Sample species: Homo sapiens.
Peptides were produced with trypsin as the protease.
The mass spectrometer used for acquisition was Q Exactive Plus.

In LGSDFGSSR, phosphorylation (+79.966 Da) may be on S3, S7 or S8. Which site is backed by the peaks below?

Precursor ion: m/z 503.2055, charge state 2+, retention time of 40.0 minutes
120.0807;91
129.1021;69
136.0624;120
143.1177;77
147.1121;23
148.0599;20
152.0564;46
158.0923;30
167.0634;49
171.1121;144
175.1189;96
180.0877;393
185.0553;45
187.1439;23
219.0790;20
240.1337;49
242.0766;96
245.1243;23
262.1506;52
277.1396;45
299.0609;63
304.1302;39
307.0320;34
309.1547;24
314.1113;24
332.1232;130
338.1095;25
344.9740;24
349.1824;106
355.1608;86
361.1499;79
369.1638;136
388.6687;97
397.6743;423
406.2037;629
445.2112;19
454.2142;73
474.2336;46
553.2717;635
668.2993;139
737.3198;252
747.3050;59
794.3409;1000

The modification is placed on S3, which gives LGS[+79.9663]DFGSSR. A fit to y4 at 406.2037, y5 at 553.2717 and y6 at 668.2993 is obtained with S3 and not with S7. There is a fit between y4 at 406.2037, y5 at 553.2717 and y6 at 668.2993 and S3, and none between y4 at 406.2037, y5 at 553.2717 and y6 at 668.2993 and S8.

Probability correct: 99%
Assignments: 120.0807 is immonium F, 143.1177 is a2, 158.0923 is y1-NH3, 171.1121 is b2, 175.1189 is y1, 240.1337 is b3-H3PO4, 245.1243 is y2-NH3, 262.1506 is y2, 277.1396 is y5++, 338.1095 is b3, 349.1824 is y3, 355.1608 is b4-H3PO4, 369.1638 is y7-H3PO4++, 397.6743 is y8-H3PO4++, 406.2037 is y4, 454.2142 is p-H3PO4++, 553.2717 is y5, 668.2993 is y6, 737.3198 is y7-H3PO4, 794.3409 is y8-H3PO4